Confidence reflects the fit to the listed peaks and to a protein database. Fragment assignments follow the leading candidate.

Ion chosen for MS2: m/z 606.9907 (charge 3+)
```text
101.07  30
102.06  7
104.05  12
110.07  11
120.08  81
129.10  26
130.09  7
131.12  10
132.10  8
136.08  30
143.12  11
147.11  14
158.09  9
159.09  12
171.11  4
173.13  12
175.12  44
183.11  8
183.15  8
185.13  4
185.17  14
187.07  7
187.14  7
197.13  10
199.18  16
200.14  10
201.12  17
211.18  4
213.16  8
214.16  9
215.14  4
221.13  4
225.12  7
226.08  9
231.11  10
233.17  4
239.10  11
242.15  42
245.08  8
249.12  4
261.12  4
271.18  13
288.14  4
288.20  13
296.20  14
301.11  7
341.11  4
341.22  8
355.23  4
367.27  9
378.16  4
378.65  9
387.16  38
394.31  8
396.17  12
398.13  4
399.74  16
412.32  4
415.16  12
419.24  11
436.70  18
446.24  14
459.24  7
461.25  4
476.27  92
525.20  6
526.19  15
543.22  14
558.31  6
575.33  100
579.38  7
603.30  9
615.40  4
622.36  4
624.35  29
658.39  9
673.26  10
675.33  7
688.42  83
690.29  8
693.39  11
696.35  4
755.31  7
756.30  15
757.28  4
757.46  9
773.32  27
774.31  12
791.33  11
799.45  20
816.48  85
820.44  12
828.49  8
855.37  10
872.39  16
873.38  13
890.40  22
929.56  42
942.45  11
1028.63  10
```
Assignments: 101.07 -> a1, 104.05 -> immonium M, 120.08 -> immonium F, 158.09 -> y1-NH3, 173.13 -> internal TV-CO, 175.12 -> y1, 183.11 -> internal TV-H2O, 185.17 -> internal VI-CO, 201.12 -> internal TV, 213.16 -> internal VI, 214.16 -> internal IQ-CO, 221.13 -> internal FT-CO, 226.08 -> b2-NH3, 231.11 -> internal FT-H2O, 242.15 -> internal IQ, 249.12 -> internal FT, 271.18 -> y2-NH3, 288.14 -> internal VGM, 288.20 -> y2, 301.11 -> internal DGQ, 341.11 -> b3-NH3, 341.22 -> internal VIQ, 355.23 -> internal IQL, 387.16 -> a4, 398.13 -> b4-NH3, 415.16 -> b4, 419.24 -> y3, 459.24 -> y4-NH3, 476.27 -> y4, 525.20 -> b5-H2O, 526.19 -> b5-NH3, 543.22 -> b5, 558.31 -> y5-NH3, 575.33 -> y5, 673.26 -> b6-NH3, 688.42 -> y6, 690.29 -> b6, 773.32 -> b7-H2O, 791.33 -> b7, 799.45 -> y7-NH3, 816.48 -> y7, 872.39 -> b8-H2O, 873.38 -> b8-NH3, 890.40 -> b8, 929.56 -> y8, 1028.63 -> y9
Best hit: QNDGQFTVIQLVGMLR
Probability: 99%
Could also be: nothing close
Modifications: none; Calculated mass: 1817.9458 Da; Mass error: +2.5 ppm; Share of listed intensity explained: 66%; Bond coverage: 12 of 15

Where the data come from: The sample analysed here came from Homo sapiens. Sample conditions: material: bladder tissue; method: LC-MS/MS, Q Exactive HF. The protein sample was treated with trypsin for digestion. Ion dissociation was performed by HCD.